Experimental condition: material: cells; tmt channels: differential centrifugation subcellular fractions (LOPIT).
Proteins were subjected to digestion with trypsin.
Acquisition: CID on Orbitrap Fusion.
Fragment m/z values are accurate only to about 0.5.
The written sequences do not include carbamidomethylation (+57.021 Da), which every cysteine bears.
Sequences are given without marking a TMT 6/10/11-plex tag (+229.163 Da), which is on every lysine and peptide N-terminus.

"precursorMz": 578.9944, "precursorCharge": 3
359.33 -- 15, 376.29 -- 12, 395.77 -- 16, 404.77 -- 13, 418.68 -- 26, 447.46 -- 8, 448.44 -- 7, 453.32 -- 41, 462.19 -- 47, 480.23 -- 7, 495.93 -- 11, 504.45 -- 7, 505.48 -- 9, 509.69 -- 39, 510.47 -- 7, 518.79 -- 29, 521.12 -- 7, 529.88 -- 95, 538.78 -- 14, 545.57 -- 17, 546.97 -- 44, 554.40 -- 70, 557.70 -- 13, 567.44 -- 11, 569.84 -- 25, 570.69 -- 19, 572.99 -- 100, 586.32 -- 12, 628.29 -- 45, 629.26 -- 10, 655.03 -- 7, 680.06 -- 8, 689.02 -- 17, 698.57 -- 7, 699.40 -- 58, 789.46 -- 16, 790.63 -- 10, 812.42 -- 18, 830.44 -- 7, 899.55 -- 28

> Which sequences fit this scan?
EVQIHSIAPGDALR
Conf.: very high, 99%

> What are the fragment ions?
359.33 (y3 or b1) | 418.68 (b5^2) | 462.19 (b6^2) | 518.79 (y10^2 or b7^2) | 554.40 (b8^2) | 572.99 (prec-H2O^3) | 586.32 (b3) | 628.29 (y6) | 629.26 (y6 isotope) | 680.06 (b11-H2O^2 or y13-H2O^2) | 689.02 (b11^2 or y13^2) | 699.40 (y7 or b4) | 812.42 (y8) | 899.55 (y9)